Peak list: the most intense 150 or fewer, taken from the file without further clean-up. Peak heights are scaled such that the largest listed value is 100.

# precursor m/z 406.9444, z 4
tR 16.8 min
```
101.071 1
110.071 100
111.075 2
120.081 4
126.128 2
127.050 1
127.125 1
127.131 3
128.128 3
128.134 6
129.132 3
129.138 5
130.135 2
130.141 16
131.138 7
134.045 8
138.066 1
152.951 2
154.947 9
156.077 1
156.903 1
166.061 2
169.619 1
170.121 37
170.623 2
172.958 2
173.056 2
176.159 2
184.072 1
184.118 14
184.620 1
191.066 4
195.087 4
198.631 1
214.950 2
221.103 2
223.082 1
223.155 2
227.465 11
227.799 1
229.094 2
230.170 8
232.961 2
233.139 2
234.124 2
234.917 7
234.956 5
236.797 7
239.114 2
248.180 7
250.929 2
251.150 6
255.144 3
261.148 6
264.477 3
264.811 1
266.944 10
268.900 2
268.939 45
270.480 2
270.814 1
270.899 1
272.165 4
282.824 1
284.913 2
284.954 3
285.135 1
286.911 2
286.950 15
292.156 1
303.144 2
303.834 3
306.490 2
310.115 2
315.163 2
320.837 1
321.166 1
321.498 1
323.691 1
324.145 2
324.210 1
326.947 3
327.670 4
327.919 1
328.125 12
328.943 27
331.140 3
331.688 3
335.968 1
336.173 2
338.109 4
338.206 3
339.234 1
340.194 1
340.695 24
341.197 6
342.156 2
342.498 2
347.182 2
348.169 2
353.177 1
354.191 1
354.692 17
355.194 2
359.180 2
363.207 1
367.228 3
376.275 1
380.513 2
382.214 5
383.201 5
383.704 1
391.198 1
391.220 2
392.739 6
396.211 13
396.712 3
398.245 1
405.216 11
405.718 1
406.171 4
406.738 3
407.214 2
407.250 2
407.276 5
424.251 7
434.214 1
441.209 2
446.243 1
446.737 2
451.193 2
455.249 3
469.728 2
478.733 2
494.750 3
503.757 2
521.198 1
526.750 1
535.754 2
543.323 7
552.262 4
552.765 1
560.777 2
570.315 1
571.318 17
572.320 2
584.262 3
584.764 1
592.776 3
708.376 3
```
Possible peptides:
* [TMT6plex]-HGFHTM[Oxidation]NNLHGD: 0.99
Modified residues: a TMT 6/10/11-plex tag on the N-terminus and oxidation on M6; Elemental formula: C66[13C]4H102N21[15N]O21S; Mass error: +4.3 ppm; Matched intensity: 47%; Cleavages seen: 11 of 11; Peptide ends: one end was not made by the enzyme; Residues whose order the peaks leave open: none
Annotation: 110.071 = H immonium, 571.318 = b3, 354.692 = b4²⁺, 130.141 = reporter, 184.118 = b1²⁺, 396.211 = b5-H2O²⁺, 328.125 = y3, 405.216 = b5²⁺, 134.045 = y1, 230.170 = intact tag, 543.323 = a3, 424.251 = b2, 131.138 = reporter, 236.797 = b4³⁺, 128.134 = reporter, 251.150 = int(LH), 129.138 = reporter, 195.087 = int(HG), 191.066 = y2, 120.081 = F immonium, 708.376 = b4, 127.131 = reporter, 592.776 = b8²⁺, 367.228 = b1, 129.132 = reporter, 584.262 = b8-NH3²⁺, 128.128 = reporter, 396.712 = b5-H2O²⁺+i, 572.320 = b3+i, 535.754 = b7²⁺, 469.728 = b6-H2O²⁺, 130.135 = reporter, 270.480 = b5³⁺, 478.733 = b6²⁺, 229.094 = int(NN), 111.075 = H immonium+i, 126.128 = reporter, 355.194 = b4²⁺+i, 239.114 = int(HT), 310.115 = y3-H2O, 441.209 = y4, 173.056 = y2-H2O, 221.103 = int(HT-H2O), 342.156 = int(GFH), 223.155 = int(LH-CO), 127.125 = reporter, 339.234 = a1, 285.135 = int(FH), 184.620 = b1²⁺+i, 270.814 = b5³⁺+i, 584.764 = b8-NH3²⁺+i, 405.718 = b5²⁺+i, 526.750 = b7-H2O²⁺

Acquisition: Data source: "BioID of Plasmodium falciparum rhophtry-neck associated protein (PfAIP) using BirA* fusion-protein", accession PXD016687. The analysed material came from Plasmodium falciparum. Conditions of this sample: material: schizont-infected erythrocytes; genotype: PfAIP-2xFKBP-GFP with mCherry-FRB-BirA* ligase; extract: streptavidin enrichment of biotinylated proteins; method: TMT labelling, nanoLC-MS/MS Q Exactive Plus, positive DDA; mixed samples: rapalog-treated and untreated. Digested with trypsin.